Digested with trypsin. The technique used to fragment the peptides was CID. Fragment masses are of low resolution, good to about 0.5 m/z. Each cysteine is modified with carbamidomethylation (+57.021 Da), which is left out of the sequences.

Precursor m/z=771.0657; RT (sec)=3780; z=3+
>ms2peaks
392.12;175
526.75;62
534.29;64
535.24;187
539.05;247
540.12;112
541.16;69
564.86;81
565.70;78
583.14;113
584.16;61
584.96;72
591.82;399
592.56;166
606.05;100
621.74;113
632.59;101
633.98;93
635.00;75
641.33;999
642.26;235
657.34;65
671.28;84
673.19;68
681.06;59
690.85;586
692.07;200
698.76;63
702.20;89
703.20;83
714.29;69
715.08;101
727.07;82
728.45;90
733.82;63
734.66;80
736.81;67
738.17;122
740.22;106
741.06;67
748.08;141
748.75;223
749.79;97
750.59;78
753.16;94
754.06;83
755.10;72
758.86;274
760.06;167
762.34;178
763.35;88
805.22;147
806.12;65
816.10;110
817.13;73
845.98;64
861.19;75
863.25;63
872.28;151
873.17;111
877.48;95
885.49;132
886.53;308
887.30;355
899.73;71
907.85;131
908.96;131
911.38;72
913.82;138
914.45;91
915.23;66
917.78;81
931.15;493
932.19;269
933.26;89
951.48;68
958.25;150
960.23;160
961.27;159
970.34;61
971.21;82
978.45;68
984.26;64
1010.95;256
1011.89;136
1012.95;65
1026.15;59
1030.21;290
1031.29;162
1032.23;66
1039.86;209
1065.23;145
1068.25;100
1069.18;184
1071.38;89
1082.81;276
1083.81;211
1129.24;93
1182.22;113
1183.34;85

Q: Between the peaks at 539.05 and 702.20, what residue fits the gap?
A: The gap is 163.15, which matches tyrosine (Y), residue mass 163.06.

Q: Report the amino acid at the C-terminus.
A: Lysine, K.

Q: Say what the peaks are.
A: 392.12 y(4), 539.05 y(5) +F, 702.20 y(6) +Y, 816.10 y(7) +N, 931.15 y(8) +D, 1030.21 y(9) +V, 1129.24 y(10) +V, 621.74 y(11)^2 +I, 671.28 y(12)^2 +V, 978.45 y(17)^2, 970.34 b(8), 535.24 b(9)^2 +V, 591.82 b(10)^2 +I, 641.33 b(11)^2 +V, 690.85 b(12)^2 +V, 805.22 b(14)^2 +DN, 887.30 b(15)^2 +Y, 960.23 b(16)^2 +F, 1010.95 b(17)^2 +T, 1082.81 b(19)^2 +GS, 540.12 y(5)+i, 817.13 y(7)+i, 932.19 y(8)+i, 1031.29 y(9)+i

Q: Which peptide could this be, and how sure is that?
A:
1) LLENEKNEVIVVDNYFTGSK (very strong, 99%)

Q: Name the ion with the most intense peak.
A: At m/z 641.33: b(11)^2, corresponding to the first 11 residues (LLENEKNEVIV), charge 2+.

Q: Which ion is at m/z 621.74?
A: The ion observed at m/z 621.74 is y(11)^2. It represents the last 11 residues (IVVDNYFTGSK), charge 2+.

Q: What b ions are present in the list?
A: b8, b9, b10, b11, b12, b14, b15, b16, b17 and b19.

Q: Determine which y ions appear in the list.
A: y4, y5, y6, y7, y8, y9, y10, y11, y12 and y17.